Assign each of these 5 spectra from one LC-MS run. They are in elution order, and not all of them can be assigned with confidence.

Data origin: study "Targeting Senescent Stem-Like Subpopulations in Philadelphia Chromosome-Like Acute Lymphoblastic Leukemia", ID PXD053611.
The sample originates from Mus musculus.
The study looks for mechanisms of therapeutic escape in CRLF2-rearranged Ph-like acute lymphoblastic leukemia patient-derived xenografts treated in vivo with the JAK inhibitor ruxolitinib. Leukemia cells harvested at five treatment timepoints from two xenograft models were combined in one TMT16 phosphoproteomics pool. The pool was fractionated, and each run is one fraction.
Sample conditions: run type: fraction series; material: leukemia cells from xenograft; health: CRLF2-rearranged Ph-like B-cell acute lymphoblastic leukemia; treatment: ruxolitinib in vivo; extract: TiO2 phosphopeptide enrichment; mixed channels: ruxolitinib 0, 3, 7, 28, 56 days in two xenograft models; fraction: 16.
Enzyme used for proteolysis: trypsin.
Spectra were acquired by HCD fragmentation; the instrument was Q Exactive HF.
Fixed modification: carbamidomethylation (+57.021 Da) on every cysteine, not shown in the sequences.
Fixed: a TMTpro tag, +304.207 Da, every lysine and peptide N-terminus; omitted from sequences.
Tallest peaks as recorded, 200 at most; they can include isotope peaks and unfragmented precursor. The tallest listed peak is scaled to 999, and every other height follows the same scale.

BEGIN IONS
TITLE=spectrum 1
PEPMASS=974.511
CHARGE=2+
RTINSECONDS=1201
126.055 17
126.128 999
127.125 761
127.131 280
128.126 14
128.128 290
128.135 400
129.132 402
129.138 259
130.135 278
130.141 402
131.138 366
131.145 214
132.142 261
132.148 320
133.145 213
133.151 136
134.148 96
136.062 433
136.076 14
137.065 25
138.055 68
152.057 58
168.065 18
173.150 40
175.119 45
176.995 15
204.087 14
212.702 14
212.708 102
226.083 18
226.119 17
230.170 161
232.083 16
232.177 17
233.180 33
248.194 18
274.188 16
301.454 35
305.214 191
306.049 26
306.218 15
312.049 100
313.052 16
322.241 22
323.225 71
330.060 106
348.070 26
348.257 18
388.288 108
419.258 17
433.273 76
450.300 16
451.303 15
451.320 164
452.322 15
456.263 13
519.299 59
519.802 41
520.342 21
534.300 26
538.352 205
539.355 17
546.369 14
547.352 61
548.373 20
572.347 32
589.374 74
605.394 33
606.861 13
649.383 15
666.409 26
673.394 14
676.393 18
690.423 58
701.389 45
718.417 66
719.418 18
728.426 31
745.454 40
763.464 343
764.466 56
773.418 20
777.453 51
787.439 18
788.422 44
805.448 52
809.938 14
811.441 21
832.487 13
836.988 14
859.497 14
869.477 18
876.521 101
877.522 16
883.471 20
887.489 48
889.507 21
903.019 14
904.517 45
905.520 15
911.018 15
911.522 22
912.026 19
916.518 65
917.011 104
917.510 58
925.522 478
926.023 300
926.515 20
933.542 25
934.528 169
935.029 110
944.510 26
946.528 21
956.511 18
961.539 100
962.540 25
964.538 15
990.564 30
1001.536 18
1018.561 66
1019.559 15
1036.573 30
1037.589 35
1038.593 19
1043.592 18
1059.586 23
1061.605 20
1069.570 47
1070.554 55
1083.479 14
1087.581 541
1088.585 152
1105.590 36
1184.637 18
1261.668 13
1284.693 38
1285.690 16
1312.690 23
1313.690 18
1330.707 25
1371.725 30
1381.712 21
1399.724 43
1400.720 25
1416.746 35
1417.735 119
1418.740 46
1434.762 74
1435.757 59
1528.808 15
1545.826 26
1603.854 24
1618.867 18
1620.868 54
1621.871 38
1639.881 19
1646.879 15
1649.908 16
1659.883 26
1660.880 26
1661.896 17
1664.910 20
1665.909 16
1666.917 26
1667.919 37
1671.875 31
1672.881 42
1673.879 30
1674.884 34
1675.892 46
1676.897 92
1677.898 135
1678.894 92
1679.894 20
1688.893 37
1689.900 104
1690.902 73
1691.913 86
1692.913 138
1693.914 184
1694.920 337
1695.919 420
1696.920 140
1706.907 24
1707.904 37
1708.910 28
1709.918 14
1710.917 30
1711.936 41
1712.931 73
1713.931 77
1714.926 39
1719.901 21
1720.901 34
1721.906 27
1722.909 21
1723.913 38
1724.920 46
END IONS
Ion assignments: 451.320 (y(1)), 538.352 (y(2)), 666.409 (y(3)), 763.464 (y(4)), 433.273 (b(1)), 589.374 (b(2)), 718.417 (b(3)), 805.448 (b(4)), 904.517 (b(5)), 961.539 (b(6)), 1018.561 (b(7)), 520.342 (y(2)-18), 649.383 (y(3)-17), 745.454 (y(4)-18), 832.487 (y(5)-98), 889.507 (y(6)-98), 946.528 (y(7)-98), 1261.668 (y(10)-98), 572.347 (b(2)-17), 701.389 (b(3)-17), 787.439 (b(4)-18), 788.422 (b(4)-17), 887.489 (b(5)-17), 944.510 (b(6)-17), 1001.536 (b(7)-17), 1087.581 (b(8)-98), 1184.637 (b(9)-98), 1312.690 (b(10)-98), 1399.724 (b(11)-98), 690.423 (a(3)), 777.453 (a(4)), 876.521 (a(5)), 933.542 (a(6)), 990.564 (a(7)), 925.522 (parent-98(2+)), 305.214 (intact tag), 126.128 (reporter ion), 127.125 (reporter ion), 127.131 (reporter ion), 128.126 (reporter ion), 128.128 (reporter ion), 128.135 (reporter ion), 129.132 (reporter ion), 129.138 (reporter ion), 130.135 (reporter ion), 130.141 (reporter ion), 131.138 (reporter ion), 131.145 (reporter ion), 132.142 (reporter ion), 132.148 (reporter ion), 133.145 (reporter ion), 133.151 (reporter ion), 134.148 (reporter ion), 306.218 (intact tag+i), 452.322 (y(1)+i), 539.355 (y(2)+i), 719.418 (b(3)+i), 764.466 (y(4)+i), 877.522 (a(5)+i), 905.520 (b(5)+i), 926.023 (parent-98(2+)+i), 962.540 (b(6)+i), 1019.559 (b(7)+i), 1088.585 (b(8)-98+i), 1313.690 (b(10)-98+i), 1400.720 (b(11)-98+i)
Possible identities:
1) QRESVGGS[+79.9663]PQSK [secure]
Mods: phosphorylation on S8 | Elemental formula: C66[13C]14H137N20[15N]4O29P | Share of listed intensity explained: 59% | Backbone bonds with an ion: 11 of 11 | Organism: Mus musculus | Order not fixed by the main ion series: none

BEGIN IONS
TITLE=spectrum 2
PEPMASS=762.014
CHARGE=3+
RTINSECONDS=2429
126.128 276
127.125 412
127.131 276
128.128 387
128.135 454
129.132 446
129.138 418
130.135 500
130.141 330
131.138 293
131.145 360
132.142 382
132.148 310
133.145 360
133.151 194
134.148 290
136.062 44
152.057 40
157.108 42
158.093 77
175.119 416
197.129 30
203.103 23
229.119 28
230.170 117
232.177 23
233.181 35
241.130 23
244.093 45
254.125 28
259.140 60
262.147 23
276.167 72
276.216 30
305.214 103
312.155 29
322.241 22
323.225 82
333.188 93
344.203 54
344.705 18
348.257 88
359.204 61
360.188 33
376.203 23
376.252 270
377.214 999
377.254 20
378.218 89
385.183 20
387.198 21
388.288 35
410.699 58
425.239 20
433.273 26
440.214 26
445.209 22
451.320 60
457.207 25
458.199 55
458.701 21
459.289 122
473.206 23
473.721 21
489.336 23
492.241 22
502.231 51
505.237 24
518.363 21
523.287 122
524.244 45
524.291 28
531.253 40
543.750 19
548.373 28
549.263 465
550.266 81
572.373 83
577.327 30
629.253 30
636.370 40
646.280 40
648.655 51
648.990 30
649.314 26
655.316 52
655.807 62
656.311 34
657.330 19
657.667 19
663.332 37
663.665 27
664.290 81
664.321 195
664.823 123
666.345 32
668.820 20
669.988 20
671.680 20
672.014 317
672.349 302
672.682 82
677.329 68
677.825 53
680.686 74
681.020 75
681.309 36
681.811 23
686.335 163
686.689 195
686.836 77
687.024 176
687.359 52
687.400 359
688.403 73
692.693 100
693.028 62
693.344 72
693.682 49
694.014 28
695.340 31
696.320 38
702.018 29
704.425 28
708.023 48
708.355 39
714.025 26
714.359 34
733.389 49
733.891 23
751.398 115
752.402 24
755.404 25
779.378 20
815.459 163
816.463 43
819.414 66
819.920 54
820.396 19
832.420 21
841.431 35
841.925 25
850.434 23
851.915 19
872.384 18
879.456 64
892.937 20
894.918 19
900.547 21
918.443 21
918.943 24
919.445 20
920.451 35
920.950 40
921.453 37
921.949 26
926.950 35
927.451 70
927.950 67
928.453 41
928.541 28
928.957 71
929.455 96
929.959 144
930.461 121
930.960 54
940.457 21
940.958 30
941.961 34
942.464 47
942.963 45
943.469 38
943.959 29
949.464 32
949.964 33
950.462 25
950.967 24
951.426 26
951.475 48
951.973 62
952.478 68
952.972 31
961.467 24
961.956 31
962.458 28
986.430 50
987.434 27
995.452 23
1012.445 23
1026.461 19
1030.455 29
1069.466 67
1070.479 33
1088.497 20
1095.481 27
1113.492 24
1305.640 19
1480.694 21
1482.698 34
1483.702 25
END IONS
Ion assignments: 175.119 (y(1)), 276.167 (y(2)), 377.214 (y(3)), 492.241 (y(4)), 549.263 (y(5)), 664.290 (y(6)), 820.396 (y(7)), 410.699 (y(7)(2+)), 376.252 (b(1)), 523.287 (b(2)), 636.370 (b(3)), 751.398 (b(4)), 879.456 (b(5)), 157.108 (y(1)-18), 158.093 (y(1)-17), 259.140 (y(2)-17), 359.204 (y(3)-18), 360.188 (y(3)-17), 531.253 (y(5)-18), 646.280 (y(6)-18), 445.209 (y(8)-98(2+)), 524.244 (y(10)-98(2+)), 459.289 (b(2)-64), 572.373 (b(3)-64), 687.400 (b(4)-64), 733.389 (b(4)-18), 815.459 (b(5)-64), 928.541 (b(6)-64), 348.257 (a(1)), 203.103 (int. TT), 229.119 (int. LD), 244.093 (int. DQ), 305.214 (intact tag), 126.128 (reporter ion), 127.125 (reporter ion), 127.131 (reporter ion), 128.128 (reporter ion), 128.135 (reporter ion), 129.132 (reporter ion), 129.138 (reporter ion), 130.135 (reporter ion), 130.141 (reporter ion), 131.138 (reporter ion), 131.145 (reporter ion), 132.142 (reporter ion), 132.148 (reporter ion), 133.145 (reporter ion), 133.151 (reporter ion), 134.148 (reporter ion), 377.254 (b(1)+i), 378.218 (y(3)+i), 524.291 (b(2)+i), 550.266 (y(5)+i), 688.403 (b(4)-64+i), 752.402 (b(4)+i), 816.463 (b(5)-64+i)
Possible identities:
1) AM[+15.9949]LDQLM[+15.9949]GTS[+79.9663]RDGDTTR [favoured]
2) AM[+15.9949]LDQLM[+15.9949]GT[+79.9663]SRDGDTTR [outside chance]
Organism: Mus musculus

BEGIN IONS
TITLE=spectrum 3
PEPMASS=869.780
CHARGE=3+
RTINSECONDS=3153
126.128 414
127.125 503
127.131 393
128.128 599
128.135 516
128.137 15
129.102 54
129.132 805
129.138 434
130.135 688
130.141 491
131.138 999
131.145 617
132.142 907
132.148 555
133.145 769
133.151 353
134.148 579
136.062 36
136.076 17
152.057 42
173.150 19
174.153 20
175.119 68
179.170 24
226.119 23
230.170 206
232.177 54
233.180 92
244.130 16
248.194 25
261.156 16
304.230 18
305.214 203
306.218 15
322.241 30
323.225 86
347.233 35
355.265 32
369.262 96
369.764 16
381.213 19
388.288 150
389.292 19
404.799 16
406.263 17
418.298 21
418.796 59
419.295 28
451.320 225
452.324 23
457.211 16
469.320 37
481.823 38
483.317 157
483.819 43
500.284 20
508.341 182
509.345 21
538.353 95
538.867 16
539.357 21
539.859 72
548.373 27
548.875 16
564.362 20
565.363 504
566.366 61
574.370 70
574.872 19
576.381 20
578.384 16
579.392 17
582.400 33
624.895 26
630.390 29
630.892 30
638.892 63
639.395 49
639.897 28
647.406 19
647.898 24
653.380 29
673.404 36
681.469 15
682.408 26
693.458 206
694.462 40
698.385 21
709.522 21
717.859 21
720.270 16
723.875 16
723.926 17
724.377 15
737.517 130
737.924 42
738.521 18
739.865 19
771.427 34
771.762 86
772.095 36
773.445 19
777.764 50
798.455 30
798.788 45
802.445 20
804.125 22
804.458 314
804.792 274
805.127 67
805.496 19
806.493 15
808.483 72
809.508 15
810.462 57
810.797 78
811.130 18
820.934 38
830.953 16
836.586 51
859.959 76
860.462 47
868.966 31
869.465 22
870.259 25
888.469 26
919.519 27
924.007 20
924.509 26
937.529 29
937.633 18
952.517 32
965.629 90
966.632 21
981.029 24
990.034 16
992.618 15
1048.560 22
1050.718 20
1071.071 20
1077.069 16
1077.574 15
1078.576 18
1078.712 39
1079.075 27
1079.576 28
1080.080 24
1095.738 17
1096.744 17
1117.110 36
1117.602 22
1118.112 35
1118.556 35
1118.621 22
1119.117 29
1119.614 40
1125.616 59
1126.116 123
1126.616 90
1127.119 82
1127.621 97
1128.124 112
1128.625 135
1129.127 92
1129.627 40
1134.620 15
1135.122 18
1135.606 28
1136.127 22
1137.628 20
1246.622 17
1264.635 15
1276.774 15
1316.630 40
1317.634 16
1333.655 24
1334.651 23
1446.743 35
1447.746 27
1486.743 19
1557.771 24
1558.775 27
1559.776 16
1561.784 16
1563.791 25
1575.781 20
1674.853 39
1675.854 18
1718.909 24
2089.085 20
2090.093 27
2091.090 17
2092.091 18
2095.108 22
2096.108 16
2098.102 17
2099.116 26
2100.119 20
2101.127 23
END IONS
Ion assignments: -
Possible identities: unassigned

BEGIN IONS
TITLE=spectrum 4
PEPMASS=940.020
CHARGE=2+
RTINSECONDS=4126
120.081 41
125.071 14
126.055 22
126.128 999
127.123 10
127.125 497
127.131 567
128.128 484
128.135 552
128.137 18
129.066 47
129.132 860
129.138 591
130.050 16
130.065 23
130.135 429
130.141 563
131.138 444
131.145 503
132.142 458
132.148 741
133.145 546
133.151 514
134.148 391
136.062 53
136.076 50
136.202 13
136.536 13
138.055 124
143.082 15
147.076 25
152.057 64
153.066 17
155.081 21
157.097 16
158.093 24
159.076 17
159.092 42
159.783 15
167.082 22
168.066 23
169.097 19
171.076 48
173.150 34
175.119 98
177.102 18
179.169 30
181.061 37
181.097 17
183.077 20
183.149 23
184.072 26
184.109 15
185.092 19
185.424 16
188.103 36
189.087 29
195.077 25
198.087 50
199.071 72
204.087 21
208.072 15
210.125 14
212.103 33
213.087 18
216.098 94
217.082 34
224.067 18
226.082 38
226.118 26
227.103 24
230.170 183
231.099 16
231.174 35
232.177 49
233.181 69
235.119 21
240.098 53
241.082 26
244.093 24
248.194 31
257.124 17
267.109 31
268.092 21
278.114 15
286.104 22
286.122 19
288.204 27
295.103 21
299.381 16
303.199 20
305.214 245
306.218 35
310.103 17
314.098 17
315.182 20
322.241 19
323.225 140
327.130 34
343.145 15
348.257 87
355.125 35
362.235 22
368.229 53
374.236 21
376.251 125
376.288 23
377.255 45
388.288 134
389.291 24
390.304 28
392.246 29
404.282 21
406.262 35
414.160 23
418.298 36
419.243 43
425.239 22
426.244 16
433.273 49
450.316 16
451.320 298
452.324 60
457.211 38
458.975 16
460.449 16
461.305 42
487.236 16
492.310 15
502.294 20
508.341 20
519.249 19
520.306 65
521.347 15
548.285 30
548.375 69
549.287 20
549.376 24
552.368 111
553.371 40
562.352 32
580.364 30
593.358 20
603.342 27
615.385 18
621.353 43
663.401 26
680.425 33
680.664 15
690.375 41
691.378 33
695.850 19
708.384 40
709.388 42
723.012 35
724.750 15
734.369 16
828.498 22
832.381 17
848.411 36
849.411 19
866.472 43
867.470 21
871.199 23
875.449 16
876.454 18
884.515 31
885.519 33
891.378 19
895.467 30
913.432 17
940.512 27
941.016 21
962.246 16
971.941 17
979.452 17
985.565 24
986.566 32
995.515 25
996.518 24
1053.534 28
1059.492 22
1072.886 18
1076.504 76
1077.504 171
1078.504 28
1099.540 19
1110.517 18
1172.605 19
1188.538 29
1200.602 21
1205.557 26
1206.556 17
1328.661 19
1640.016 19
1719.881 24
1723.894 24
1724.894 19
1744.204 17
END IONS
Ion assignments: 451.320 (y(1)), 552.368 (y(2)), 680.425 (y(3)), 884.515 (y(5)), 985.565 (y(6)), 376.251 (b(1)), 433.273 (b(2)), 520.306 (b(3)), 621.353 (b(4)), 708.384 (b(5)), 995.515 (b(7)), 663.401 (y(3)-17), 502.294 (b(3)-18), 603.342 (b(4)-18), 690.375 (b(5)-18), 876.454 (b(6)-18), 348.257 (a(1)), 492.310 (a(3)), 593.358 (a(4)), 120.081 (imm F), 159.092 (imm W), 305.214 (intact tag), 126.128 (reporter ion), 127.123 (reporter ion), 127.125 (reporter ion), 127.131 (reporter ion), 128.128 (reporter ion), 128.135 (reporter ion), 128.137 (reporter ion), 129.132 (reporter ion), 129.138 (reporter ion), 130.135 (reporter ion), 130.141 (reporter ion), 131.138 (reporter ion), 131.145 (reporter ion), 132.142 (reporter ion), 132.148 (reporter ion), 133.145 (reporter ion), 133.151 (reporter ion), 134.148 (reporter ion), 306.218 (intact tag+i), 377.255 (b(1)+i), 452.324 (y(1)+i), 553.371 (y(2)+i), 691.378 (b(5)-18+i), 885.519 (y(5)+i), 996.518 (b(7)+i)
Possible identities:
1) AGSTSWTGFQTK [probable]
Mods: only the fixed ones | Elemental formula: C72[13C]14H133N17[15N]4O25 | Share of listed intensity explained: 70% | Backbone bonds with an ion: 10 of 11 | Organism: Mus musculus | Order not fixed by the main ion series: G8-F9

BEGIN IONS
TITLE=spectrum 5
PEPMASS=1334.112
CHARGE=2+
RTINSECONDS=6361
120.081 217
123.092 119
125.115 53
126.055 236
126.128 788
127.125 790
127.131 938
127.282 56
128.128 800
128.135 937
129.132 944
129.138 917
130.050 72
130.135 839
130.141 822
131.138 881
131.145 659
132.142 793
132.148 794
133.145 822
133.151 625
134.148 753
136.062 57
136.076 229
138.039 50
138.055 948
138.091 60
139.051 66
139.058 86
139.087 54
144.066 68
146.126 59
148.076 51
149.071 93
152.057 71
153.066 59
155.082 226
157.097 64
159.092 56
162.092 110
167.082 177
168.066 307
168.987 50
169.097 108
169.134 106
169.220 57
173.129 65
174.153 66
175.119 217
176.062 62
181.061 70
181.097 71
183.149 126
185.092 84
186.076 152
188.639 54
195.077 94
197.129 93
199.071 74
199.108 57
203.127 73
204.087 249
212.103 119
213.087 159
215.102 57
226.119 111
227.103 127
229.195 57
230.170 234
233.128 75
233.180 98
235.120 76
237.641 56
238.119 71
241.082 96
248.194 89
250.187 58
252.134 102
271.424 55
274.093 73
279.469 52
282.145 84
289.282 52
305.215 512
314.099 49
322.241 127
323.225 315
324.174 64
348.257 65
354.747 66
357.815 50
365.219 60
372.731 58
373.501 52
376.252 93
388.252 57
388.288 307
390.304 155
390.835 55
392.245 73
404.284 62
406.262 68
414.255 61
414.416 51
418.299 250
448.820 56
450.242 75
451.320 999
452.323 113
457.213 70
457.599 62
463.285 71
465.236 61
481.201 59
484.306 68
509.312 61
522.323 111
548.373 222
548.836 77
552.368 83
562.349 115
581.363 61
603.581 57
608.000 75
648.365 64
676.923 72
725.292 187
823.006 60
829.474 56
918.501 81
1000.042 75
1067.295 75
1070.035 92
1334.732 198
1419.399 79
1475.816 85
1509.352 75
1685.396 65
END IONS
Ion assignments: -
Possible identities: unassigned